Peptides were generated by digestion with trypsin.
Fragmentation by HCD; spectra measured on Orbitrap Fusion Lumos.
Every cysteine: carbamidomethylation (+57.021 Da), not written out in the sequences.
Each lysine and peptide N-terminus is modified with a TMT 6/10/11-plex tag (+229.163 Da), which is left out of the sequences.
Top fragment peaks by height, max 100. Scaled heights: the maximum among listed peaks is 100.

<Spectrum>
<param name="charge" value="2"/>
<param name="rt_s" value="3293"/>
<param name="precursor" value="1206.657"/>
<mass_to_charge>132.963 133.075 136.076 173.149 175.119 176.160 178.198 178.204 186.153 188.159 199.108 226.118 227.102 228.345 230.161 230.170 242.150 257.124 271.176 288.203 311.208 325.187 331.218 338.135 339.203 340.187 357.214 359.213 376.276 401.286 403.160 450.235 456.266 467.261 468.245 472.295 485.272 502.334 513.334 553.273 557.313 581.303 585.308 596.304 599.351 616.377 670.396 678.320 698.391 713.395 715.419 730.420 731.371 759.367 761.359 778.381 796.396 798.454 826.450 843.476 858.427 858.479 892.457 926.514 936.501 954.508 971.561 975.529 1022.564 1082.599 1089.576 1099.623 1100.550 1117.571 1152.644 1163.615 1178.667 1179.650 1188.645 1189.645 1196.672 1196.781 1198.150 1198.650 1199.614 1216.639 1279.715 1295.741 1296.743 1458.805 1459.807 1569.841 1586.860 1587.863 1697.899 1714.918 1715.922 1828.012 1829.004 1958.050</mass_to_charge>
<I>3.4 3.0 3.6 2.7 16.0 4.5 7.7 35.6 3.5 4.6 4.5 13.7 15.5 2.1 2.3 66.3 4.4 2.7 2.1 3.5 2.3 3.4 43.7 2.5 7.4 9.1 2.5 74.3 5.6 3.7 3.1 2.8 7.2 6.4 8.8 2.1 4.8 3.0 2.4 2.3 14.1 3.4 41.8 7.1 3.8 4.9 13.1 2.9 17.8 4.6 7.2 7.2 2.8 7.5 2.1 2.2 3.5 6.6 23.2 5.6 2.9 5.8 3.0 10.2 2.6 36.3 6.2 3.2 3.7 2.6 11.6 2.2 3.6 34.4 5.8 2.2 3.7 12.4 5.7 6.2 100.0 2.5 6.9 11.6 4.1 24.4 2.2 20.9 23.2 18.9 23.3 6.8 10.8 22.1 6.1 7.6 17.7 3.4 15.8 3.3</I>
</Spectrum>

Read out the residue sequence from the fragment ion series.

The neutral mass calculated from the precursor m/z 1206.657 and charge 2+ is 2411.299 Da.

y series from the C-terminal end, starting value H2O + H+ (19.018):
y1 175.119: +156.101 = R
y2 288.203: +113.084 = L/I
y3 401.286: +113.083 = L/I
y4 502.334: +101.048 = T
y5 616.377: +114.043 = N
y6 730.420: +114.043 = N
y7 858.479: +128.059 = Q
y8 971.561: +113.082 = L/I
y9 1099.623: +128.062 = Q
y10 1196.672: +97.049 = P
y11 1295.741: +99.069 = V
y12 1458.805: +163.064 = Y
y13 1586.860: +128.055 = Q
y14 1714.918: +128.058 = Q
y15 1828.012: +113.094 = L/I
Gap from the last y ion to MH+: 584.29 = an unread stretch

Start at 1.007 (a proton) and follow the b series from the N-terminus:
b1 359.213: +358.206 = E with the terminal +229.16
b2 456.266: +97.053 = P
b3 585.308: +129.042 = E
b4 698.391: +113.083 = L/I
b5 826.450: +128.059 = Q
b6 954.508: +128.058 = Q
b7 1117.571: +163.063 = Y
b8 1216.639: +99.068 = V

We match the spectrum to EPELQQYVPQLQNNTILR, calculated mass 2411.301 Da. The ladders do not distinguish L from I.

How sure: 0.99
Peak assignments:
| m/z | ion |
|---|---|
| 136.076 | Imm-Y |
| 175.119 | y1 |
| 199.108 | int. PE-CO |
| 226.118 | int. PQ |
| 227.102 | int. PE |
| 230.170 | intact tag |
| 242.150 | int. LQ |
| 257.124 | int. QQ |
| 271.176 | y2-NH3 |
| 288.203 | y2 |
| 325.187 | int. VPQ |
| 331.218 | a1 |
| 339.203 | int. PQL |
| 340.187 | int. PEL |
| 359.213 | b1 |
| 401.286 | y3 |
| 456.266 | b2 |
| 467.261 | int. PQLQ |
| 468.245 | int. PELQ |
| 502.334 | y4 |
| 557.313 | a3 |
| 581.303 | int. PQLQN |
| 585.308 | b3 |
| 596.304 | int. PELQQ |
| 599.351 | y5-NH3 |
| 616.377 | y5 |
| 670.396 | a4 |
| 698.391 | b4 |
| 713.395 | y6-NH3 |
| 730.420 | y6 |
| 759.367 | int. PELQQY |
| 798.454 | a5 |
| 826.450 | b5 |
| 858.479 | y7 |
| 926.514 | a6 |
| 936.501 | b6-H2O |
| 954.508 | b6 |
| 971.561 | y8 |
| 1082.599 | y9-NH3 |
| 1089.576 | a7 |
| 1099.623 | y9 |
| 1100.550 | b7-NH3 |
| 1117.571 | b7 |
| 1178.667 | y10-H2O |
| 1179.650 | y10-NH3 |
| 1188.645 | a8 |
| 1189.645 | a8 iso1 |
| 1196.672 | y10 |
| 1198.150 | precursor-NH3²⁺ |
| 1198.650 | precursor-NH3²⁺ iso1 |
| 1199.614 | b8-NH3 |
| 1216.639 | b8 |
| 1295.741 | y11 |
| 1296.743 | y11 iso1 |
| 1458.805 | y12 |
| 1459.807 | y12 iso1 |
| 1569.841 | y13-NH3 |
| 1586.860 | y13 |
| 1697.899 | y14-NH3 |
| 1714.918 | y14 |
| 1828.012 | y15 |